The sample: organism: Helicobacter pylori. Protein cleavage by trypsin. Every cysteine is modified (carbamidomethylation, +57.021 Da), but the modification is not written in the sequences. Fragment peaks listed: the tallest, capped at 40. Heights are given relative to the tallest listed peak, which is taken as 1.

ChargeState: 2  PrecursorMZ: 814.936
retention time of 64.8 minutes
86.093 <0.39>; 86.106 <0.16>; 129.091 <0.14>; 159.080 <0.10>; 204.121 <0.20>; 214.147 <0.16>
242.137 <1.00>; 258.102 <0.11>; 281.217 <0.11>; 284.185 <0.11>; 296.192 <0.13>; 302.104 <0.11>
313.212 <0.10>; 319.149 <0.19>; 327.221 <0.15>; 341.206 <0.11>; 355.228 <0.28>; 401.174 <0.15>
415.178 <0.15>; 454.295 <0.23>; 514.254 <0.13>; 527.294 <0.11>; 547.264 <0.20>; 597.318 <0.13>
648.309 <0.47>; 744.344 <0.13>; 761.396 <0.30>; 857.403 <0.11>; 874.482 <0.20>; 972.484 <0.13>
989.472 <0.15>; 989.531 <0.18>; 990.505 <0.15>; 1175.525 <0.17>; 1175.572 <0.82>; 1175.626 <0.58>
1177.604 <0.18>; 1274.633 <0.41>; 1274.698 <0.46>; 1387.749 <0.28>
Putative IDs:
* AGILVWDLITEVN(+0.98)GK (90%)
Modifications: deamidation on N13
Intensity explained: 43%
Bond coverage: 7 of 14
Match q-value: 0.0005
Observed mass: 1627.857 Da
Residues whose order the peaks leave open: A1-I3, W6-D7, E11-K15
Annotation: 1175.572 -> y10; 648.309 -> y6; 1274.633 -> y11; 86.093 -> Imm-L/I; 761.396 -> y7; 1387.749 -> y12; 355.228 -> b4; 454.295 -> b5; 547.264 -> y5; 874.482 -> y8; 401.174 -> VWD internal; 514.254 -> LVWD internal; 972.484 -> y9-NH3